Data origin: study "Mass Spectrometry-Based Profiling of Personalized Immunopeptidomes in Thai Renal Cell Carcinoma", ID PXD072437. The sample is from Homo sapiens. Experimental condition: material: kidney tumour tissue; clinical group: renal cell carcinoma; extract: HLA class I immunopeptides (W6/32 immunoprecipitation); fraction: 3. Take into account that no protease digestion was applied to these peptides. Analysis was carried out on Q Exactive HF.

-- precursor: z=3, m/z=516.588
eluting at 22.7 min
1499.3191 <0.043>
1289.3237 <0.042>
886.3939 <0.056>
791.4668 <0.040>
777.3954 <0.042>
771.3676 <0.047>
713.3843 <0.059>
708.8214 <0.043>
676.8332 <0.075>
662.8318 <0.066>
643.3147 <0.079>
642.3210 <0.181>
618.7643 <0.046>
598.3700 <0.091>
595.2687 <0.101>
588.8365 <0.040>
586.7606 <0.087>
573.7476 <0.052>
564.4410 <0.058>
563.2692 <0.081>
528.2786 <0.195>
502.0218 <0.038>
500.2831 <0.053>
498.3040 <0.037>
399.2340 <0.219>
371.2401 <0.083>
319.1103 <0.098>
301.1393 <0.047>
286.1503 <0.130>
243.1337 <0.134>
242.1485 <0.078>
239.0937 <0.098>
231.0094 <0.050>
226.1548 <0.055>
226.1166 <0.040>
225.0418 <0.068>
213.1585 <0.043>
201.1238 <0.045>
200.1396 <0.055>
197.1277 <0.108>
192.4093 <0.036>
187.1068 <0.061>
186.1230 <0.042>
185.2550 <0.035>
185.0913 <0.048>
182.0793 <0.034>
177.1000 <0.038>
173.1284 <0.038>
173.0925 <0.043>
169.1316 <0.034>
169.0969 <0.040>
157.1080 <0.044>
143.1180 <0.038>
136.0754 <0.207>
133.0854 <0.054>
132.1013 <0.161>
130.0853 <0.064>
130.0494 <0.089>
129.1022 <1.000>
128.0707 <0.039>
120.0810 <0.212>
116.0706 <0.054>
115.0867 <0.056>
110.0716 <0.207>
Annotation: 132.1013 y1 | 777.3954 y6 | 286.1503 b2 | 399.2340 b3 | 528.2786 b4 | 642.3210 b5 | 771.3676 b6 | 886.3939 b7 | 595.2687 b9^2 | 708.8214 b11^2 | 242.1485 y2-H2O | 243.1337 y2-NH3 | 498.3040 y4-NH3 | 598.3700 y5-CH4SO | 586.7606 b9-NH3^2 | 371.2401 a3 | 500.2831 a4
Likeliest peptide: REIENEDM(ox)RVQL (very strong)
Mods: oxidation on M8 | Formula: C62H106N20O24S | Monoisotopic mass: 1546.7410 Da | Organism: Homo sapiens